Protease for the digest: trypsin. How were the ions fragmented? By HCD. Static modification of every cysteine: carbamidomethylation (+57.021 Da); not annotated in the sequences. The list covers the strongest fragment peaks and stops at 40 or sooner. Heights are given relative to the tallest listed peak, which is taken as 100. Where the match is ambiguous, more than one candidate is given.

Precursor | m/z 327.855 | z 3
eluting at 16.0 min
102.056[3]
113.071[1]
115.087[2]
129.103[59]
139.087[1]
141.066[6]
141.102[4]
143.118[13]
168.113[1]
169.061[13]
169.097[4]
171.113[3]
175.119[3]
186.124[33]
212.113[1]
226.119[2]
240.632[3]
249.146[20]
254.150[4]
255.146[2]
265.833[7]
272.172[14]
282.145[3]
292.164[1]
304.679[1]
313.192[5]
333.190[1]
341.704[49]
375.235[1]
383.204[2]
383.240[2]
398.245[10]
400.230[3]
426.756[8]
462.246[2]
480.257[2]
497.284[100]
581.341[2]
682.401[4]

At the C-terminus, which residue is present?
Residue: arginine (R).

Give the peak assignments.
175.12 [y(1)], 272.17 [y(2)], 400.23 [y(3)], 497.28 [y(4)], 249.15 [y(4)++], 313.19 [y(5)++], 682.40 [y(6)], 341.70 [y(6)++], 398.25 [y(7)++], 265.83 [y(7)+++], 426.76 [y(8)++], 255.15 [y(2)-NH3], 383.20 [y(3)-NH3], 480.26 [y(4)-NH3], 240.63 [y(4)-NH3++], 304.68 [y(5)-NH3++], 333.19 [y(6)-NH3++], 169.06 [b(2)-H2O], 282.15 [b(3)-H2O], 102.06 [a(1)], 143.12 [internal GL-CO], 171.11 [internal GL], 186.12 [internal GK], 226.12 [internal PQ]

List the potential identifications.
EGLGKPQPR [99%]